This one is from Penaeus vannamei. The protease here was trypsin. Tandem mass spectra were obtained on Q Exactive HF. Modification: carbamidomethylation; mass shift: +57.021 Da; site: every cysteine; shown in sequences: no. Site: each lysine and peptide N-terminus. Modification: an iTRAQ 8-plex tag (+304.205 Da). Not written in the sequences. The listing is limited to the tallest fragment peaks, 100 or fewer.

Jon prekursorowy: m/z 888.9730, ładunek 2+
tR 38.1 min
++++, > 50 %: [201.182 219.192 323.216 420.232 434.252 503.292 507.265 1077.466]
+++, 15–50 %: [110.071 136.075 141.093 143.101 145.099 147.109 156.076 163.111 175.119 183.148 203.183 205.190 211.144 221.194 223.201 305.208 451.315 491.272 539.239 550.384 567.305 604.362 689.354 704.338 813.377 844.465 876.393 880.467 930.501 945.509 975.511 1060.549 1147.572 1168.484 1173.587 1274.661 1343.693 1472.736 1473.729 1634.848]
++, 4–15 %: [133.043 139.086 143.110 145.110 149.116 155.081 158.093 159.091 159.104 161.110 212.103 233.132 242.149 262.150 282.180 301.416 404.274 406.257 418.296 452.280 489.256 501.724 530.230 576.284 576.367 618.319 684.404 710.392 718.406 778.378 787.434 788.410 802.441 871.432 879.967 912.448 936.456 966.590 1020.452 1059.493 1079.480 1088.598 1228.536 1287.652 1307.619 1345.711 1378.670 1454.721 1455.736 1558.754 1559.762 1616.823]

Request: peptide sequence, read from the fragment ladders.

The precursor ion (m/z 888.9730, charge 2+) has a neutral mass of 1775.931 Da.

For the y series, read from the C-terminus and start from water plus a proton (19.018):
y1 175.119: +156.101 = R
y2 262.150: +87.031 = S
y4 503.292: +241.142 = a gap that could be L/I + Q
y5 618.319: +115.027 = D
y6 689.354: +71.035 = A
y7 802.441: +113.087 = L/I
y8 930.501: +128.060 = Q
y10 1173.587: +243.086 = a gap that could be D + Q, or E + N, or G + W
y12 1343.693: +170.106 = a gap that could be A + V, or G + L/I
Mass difference, last y ion to MH+: 433.25 = E with the terminal +304.21

The b series is read from the N-terminus and starts from a proton (1.007):
b1 434.252: +433.245 = E with the terminal +304.21
b2 491.272: +57.020 = G
b3 604.362: +113.090 = L/I
b4 718.406: +114.044 = N
b6 975.511: +257.105 = a gap that could be A + W, or E + Q
b7 1088.598: +113.087 = L/I
b 1274.661: +186.063 = a gap that could be W, or A + D, or E + G

b 718.406 plus y 930.501 differs from the neutral mass plus two protons by 129.04 = E

So far the sequence reads EGLNEQLAD<gap 241.142>SR, with masses in place of the unread parts. Any L could be I.

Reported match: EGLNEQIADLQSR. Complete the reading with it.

The gap of 241.142 is LQ, calculated 241.143.
Total: 1775.932 Da calculated, 1775.931 Da from the precursor.

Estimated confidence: very high
Assigned peaks:
* 158.093 = y1-NH3
* 175.119 = y1
* 262.150 = y2
* 406.257 = a1
* 434.252 = b1
* 491.272 = b2
* 503.292 = y4
* 576.367 = a3
* 604.362 = b3
* 618.319 = y5
* 689.354 = y6
* 718.406 = b4
* 802.441 = y7
* 879.967 = precursor-H2O++
* 880.467 = precursor-NH3++
* 930.501 = y8
* 975.511 = b6
* 1088.598 = b7
* 1173.587 = y10
* 1274.661 = b9
* 1343.693 = y12